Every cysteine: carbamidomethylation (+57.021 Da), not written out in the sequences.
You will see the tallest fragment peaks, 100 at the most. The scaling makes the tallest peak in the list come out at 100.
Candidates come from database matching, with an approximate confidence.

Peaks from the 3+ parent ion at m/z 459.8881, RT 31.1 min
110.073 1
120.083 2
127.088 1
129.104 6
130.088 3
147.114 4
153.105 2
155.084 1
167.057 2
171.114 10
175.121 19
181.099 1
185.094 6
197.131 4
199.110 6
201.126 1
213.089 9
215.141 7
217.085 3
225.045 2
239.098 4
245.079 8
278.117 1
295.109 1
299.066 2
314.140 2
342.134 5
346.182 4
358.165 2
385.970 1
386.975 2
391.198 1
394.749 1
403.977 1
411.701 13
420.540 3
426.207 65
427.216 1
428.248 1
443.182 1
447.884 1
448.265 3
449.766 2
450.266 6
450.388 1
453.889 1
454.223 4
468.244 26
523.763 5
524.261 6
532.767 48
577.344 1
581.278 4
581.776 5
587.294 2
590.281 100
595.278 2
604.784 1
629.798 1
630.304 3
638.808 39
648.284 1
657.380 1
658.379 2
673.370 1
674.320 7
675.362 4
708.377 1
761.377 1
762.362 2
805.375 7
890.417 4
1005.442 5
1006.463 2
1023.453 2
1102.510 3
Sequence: TPDEIMSGRTDR
Conf.: almost certain
Mods: none
Precursor mass error: +5.1 ppm
Organism: Homo sapiens
Observed mass: 1376.642 Da
Residues the ladder does not order: S7-R9, T10-D11
Ion assignments:
a(2) 171.11
y(1) 175.12
b(2)-18 181.10
int. PD-28 185.09
b(2) 199.11
int. PD 213.09
int. TD 217.09
int. DE 245.08
b(3) 314.14
int. PDE 342.13
y(6)^2+ 346.18
int. DEI 358.17
y(3) 391.20
y(7)^2+ 411.70
y(11)^3+ 426.21
b(4) 443.18
precursor-18^3+ 453.89
y(8)^2+ 468.24
y(9)-18^2+ 523.76
y(9)-18^2+ M+1 524.26
y(9)^2+ 532.77
y(10)-18^2+ 581.28
y(10)-18^2+ M+1 581.78
y(5)-17 587.29
y(10)^2+ 590.28
y(11)-18^2+ 629.80
y(11)^2+ 638.81
y(7)-17 805.38

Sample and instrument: The sample originates from Homo sapiens. Cleaved with trypsin. Fragmentation mode: HCD.